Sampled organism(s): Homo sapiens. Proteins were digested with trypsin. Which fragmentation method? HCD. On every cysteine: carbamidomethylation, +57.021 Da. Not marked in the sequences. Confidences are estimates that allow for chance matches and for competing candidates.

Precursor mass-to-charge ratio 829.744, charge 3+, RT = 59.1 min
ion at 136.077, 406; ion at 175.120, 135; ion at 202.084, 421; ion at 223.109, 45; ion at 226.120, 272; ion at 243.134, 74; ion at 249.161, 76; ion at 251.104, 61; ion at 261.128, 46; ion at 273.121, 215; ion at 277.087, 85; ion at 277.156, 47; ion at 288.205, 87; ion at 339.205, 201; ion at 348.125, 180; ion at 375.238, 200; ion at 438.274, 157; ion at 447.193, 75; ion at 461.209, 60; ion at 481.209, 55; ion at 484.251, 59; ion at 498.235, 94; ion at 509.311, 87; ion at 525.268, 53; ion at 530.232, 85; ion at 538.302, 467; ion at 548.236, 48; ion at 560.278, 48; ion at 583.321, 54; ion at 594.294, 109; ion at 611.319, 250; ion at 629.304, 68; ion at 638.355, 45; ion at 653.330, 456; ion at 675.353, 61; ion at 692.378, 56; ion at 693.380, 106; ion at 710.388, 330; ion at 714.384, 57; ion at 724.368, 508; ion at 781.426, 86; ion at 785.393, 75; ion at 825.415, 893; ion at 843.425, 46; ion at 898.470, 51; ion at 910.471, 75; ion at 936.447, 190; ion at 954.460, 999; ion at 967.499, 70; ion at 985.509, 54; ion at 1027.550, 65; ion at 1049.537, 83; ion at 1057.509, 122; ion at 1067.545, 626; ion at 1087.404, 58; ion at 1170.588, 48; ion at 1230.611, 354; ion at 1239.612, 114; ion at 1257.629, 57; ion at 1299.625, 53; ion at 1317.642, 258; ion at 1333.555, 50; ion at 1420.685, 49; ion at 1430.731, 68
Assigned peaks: 175.12: y1 +R; 288.21: y2 +I; 375.24: y3 +S; 538.30: y4 +Y; 653.33: y5 +D; 724.37: y6 +A; 825.42: y7 +T; 954.46: y8 +E; 1067.55: y9 +L; 1230.61: y10 +Y; 1317.64: y11 +S; 1430.73: y12 +L; 202.08: b2 +SN; 273.12: b3 +A; 498.24: b5 +PQ; 611.32: b6 +I; 710.39: b7 +V; 781.43: b8 +A; 910.47: b9 +E; 1057.51: b10 +M[Oxidation]; 1170.59: b11 +L; 1257.63: b12 +S; 1420.69: b13 +Y; 936.45: y8-H2O; 1049.54: y9-H2O; 525.27: y9-H2O++; 1299.63: y11-H2O; 481.21: b5-NH3; 594.29: b6-NH3; 692.38: b7-H2O; 1239.61: b12-H2O; 583.32: a6; 223.11: int. SY-CO; 226.12: int. PQ; 243.13: int. LE; 249.16: int. YL-CO; 251.10: int. SY; 261.13: int. M[Oxidation]L; 277.09: int. EM[Oxidation]; 277.16: int. YL; 339.21: int. PQI; 348.13: int. AEM[Oxidation]; 438.27: int. PQIV; 447.19: int. VAEM[Oxidation]; 461.21: int. AEM[Oxidation]L; 509.31: int. PQIVA; 638.36: int. PQIVAE; 136.08: imm. Y
Interpretation: SNAPQIVAEM[Oxidation]LSYLETADYSIR
Match probability: 99%
PTMs: oxidation on M10; Molecular formula: C108H171N27O38S; Calculated monoisotopic mass: 2486.1999 Da; Share of listed intensity explained: 90%; Organism: Homo sapiens